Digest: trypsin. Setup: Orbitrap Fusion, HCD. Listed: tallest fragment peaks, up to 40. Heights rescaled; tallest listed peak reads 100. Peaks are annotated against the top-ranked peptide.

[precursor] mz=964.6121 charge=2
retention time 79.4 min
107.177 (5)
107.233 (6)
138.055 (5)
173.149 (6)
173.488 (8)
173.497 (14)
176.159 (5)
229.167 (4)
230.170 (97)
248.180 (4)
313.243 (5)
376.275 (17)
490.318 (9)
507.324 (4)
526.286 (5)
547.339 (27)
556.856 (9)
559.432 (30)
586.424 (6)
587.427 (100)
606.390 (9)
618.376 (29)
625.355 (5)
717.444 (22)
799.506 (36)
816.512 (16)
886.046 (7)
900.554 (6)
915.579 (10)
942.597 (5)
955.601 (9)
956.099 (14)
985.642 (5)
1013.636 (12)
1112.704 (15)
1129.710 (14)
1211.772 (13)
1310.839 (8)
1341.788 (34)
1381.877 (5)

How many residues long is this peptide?
Length: 12 residues.

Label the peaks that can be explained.
376.275  y1
490.318  y2
547.339  y3
618.376  y4
717.444  y5
816.512  y6
915.579  y7
1129.710  y9
1341.788  y11
587.427  b1
799.506  b3
900.554  b4
1013.636  b5
1112.704  b6
556.856  b6(2+)
1211.772  b7
606.390  b7(2+)
1310.839  b8
1381.877  b9
559.432  a1
985.642  a5
955.601  precursor-H2O(2+)
956.099  precursor-NH3(2+)
526.286  internal PDTIV
625.355  internal PDTIVV
230.170  intact tag

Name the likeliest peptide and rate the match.
[TMT6plex]-K[TMT6plex]PDTIVVVAGNK[TMT6plex] - 99%

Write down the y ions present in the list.
y1, y2, y3, y4, y5, y6, y7, y9 and y11.

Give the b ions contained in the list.
b1, b3, b4, b5, b6, b7, b8 and b9.

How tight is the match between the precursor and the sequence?
The calculated m/z is 964.6110, so the error is +1.1 ppm.

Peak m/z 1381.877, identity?
The m/z 1381.877 peak is b9, meaning the first 9 residues (KPDTIVVVA), charge 1+.